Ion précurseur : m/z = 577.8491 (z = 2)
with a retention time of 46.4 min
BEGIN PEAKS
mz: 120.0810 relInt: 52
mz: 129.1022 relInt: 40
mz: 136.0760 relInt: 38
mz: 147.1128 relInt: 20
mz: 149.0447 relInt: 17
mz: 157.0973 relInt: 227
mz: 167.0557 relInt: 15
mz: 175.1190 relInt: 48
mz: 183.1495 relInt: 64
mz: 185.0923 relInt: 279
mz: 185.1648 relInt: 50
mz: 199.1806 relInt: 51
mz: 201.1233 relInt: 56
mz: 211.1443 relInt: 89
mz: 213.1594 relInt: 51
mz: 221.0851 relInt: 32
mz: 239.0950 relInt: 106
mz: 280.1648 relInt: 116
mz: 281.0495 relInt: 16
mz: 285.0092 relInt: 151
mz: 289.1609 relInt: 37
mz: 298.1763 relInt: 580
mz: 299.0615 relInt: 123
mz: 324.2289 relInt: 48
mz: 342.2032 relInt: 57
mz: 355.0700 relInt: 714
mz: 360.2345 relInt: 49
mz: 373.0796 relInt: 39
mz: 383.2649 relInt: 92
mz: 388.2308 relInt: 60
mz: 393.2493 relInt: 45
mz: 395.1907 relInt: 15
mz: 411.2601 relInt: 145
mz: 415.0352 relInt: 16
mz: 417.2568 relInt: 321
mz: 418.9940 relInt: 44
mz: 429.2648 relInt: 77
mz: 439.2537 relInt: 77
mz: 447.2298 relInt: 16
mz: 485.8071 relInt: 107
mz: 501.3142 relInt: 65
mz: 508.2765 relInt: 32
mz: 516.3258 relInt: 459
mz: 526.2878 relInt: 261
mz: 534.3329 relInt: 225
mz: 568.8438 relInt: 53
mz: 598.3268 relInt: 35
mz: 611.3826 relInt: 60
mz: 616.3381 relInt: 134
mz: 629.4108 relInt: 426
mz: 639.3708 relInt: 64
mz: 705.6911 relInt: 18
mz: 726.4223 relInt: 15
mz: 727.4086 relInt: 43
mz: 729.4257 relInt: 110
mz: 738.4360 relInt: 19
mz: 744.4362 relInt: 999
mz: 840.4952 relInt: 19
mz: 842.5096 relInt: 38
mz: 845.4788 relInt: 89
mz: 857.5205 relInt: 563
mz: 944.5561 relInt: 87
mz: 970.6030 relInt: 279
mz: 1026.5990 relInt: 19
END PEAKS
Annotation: 129.10 y1-H2O+, 147.11 y1+, 157.10 a2+, 183.15 internal PL-CO, 185.09 b2+, 185.16 internal IV-CO, 211.14 internal PL, 213.16 internal IV, 280.16 b3-H2O+, 298.18 b3+, 324.23 internal PLL, 342.20 internal LLD, 360.23 y3+, 383.26 a4+, 393.25 b4-H2O+, 411.26 b4+, 417.26 y4+, 429.26 y8++, 439.25 internal PLLD, 485.81 y9++, 508.28 b5-H2O+, 516.33 y5+, 526.29 b5+, 534.33 y10++, 568.84 parent-H2O++, 629.41 y6+, 639.37 b6+, 726.42 y7-H2O+, 727.41 y7-NH3+, 738.44 b7+, 744.44 y7+, 840.50 y8-NH3+, 857.52 y8+, 970.60 y9+
Putative IDs:
  SPLLDIVGGRK: 99%
Modifications: none | Chemical formula: C51H91N15O15 | Calculated monoisotopic mass: 1153.6819 Da | Intensity explained: 72% | Source protein: Azurocidin (AZU1, P20160) | Protein's organism: Homo sapiens | Precursor neutral mass: 1153.684 Da

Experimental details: In terms of species, the sample is from Homo sapiens. The data were collected using HCD fragmentation.